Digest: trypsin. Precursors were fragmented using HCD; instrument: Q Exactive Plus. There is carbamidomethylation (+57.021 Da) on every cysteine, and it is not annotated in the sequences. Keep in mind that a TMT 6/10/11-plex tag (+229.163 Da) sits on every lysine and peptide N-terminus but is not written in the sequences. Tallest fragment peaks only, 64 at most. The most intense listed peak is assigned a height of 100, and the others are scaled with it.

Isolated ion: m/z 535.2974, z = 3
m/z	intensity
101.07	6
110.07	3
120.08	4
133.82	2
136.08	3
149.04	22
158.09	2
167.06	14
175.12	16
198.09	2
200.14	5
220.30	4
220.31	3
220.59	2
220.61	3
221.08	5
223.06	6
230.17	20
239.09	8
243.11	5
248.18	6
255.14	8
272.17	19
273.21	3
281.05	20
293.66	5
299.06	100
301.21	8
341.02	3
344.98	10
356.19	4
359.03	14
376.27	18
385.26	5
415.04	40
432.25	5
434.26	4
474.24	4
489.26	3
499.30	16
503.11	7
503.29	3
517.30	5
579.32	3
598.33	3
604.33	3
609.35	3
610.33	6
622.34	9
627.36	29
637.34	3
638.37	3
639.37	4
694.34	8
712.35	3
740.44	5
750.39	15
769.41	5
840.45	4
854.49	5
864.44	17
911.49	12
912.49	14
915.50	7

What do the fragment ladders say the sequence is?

With a charge of 3+, the precursor at m/z 535.2974 amounts to 1602.870 Da as a neutral molecule.

y series, C-terminal end first, starting from the mass of water plus a proton (19.018):
y1 175.12: +156.10 = R
y2 272.17: +97.05 = P
y3 385.26: +113.09 = L/I
y4 499.30: +114.04 = N
y5 627.36: +128.06 = Q
y6 740.44: +113.08 = L/I
y7 854.49: +114.05 = N
Whole peptide (MH+) minus the last y ion: 749.39 = a gap of unknown composition

b series, N-terminal end first, starting from the mass of a proton (1.007):
b2 434.26: +433.25 = a gap that could be F + G, after taking off the terminal +229.16
b4 622.34: +188.08 = a gap that could be G + M, or S + T
b5 750.39: +128.05 = Q
b6 864.44: +114.05 = N

What the steps support is <433.25><188.08>QNLQNLPR; they leave the rest open. Each L may be isoleucine.

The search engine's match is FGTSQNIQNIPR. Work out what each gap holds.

433.25 Da is (tmt)-FG, whose residues add up to 433.253.
188.08 Da is TS, whose residues add up to 188.080.
Total: 1602.868 Da calculated, 1602.870 Da from the precursor.

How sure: 99%
Matched peaks:
Q immonium	101.07
F immonium	120.08
y1-NH3	158.09
y1	175.12
intact tag	230.17
y2-NH3	255.14
y2	272.17
internal QNI	356.19
y3	385.26
b2	434.26
y4	499.30
b3-H2O	517.30
b4-H2O	604.33
y5-NH3	610.33
b4	622.34
y5	627.36
y6	740.44
b5	750.39
y7	854.49
b6	864.44